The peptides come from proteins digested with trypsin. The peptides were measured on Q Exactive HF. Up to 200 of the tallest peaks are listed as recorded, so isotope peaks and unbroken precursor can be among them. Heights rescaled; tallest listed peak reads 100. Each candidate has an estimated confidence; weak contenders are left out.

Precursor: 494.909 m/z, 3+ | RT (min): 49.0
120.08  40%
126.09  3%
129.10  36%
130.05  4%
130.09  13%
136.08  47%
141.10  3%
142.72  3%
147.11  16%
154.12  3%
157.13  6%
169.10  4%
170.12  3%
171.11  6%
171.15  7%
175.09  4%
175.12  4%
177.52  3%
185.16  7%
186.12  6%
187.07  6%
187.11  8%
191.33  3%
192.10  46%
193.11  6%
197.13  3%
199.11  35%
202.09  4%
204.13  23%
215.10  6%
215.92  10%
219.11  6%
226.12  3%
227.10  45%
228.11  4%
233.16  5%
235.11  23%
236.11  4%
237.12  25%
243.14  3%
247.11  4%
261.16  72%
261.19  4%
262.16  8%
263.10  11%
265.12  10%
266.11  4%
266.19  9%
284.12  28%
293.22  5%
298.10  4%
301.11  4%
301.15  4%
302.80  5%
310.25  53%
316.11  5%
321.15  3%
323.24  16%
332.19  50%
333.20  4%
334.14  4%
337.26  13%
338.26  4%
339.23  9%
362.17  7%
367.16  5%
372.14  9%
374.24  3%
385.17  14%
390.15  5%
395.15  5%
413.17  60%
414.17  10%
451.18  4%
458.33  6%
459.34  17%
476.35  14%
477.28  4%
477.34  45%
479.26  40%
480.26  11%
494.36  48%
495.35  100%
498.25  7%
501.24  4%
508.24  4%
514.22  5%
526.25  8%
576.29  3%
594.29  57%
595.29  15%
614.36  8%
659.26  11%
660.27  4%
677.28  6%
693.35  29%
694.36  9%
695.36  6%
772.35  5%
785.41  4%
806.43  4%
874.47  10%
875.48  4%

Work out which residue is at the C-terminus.
Lysine [K].

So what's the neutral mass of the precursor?
Evaluating 3 × (m/z − 1.00728) gives 1481.705 Da.

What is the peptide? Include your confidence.
- YTPEGEIVDFAGGK (prob. 0.99)

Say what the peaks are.
261.16 [y3]; 413.17 [internal PEGE]; 594.29 [y6]; 332.19 [y4]; 136.08 [Y immonium]; 120.08 [F immonium]; 479.26 [y5]; 129.10 [y1-H2O]; 693.35 [y7]; 284.12 [internal PEG]; 237.12 [a2]; 204.13 [y2]; 147.11 [y1]; 595.29 [y6 isotope]; 385.17 [internal TPEG]; 130.09 [y1-NH3]; 480.26 [y5 isotope]; 659.26 [b6-H2O]; 414.17 [internal PEGE isotope]; 265.12 [b2]; 694.36 [y7 isotope]; 526.25 [internal PEGEI]; 187.11 [y2-NH3]; 262.16 [y3 isotope]; 362.17 [b3]; 677.28 [b6]; 186.12 [y2-H2O]; 695.36 [y7 2nd isotope]; 772.35 [b7-H2O]; 316.11 [internal EGE]; 266.11 [internal PEG-H2O]; 298.10 [internal EGE-H2O]; 660.27 [b6-H2O isotope]; 333.20 [y4 isotope]; 334.14 [internal DFA]; 247.11 [b2-H2O]; 806.43 [y8]; 243.14 [y3-H2O]

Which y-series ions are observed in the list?
y1, y2, y3, y4, y5, y6, y7 and y8.

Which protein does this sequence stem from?
SMP-30/Gluconolactonase/LRE-like region domain-containing protein (AFUA_8G01980, Q4WBE2, Aspergillus fumigatus), residues 366 to 379.

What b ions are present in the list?
b2, b3 and b6.

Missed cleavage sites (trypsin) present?
None were missed.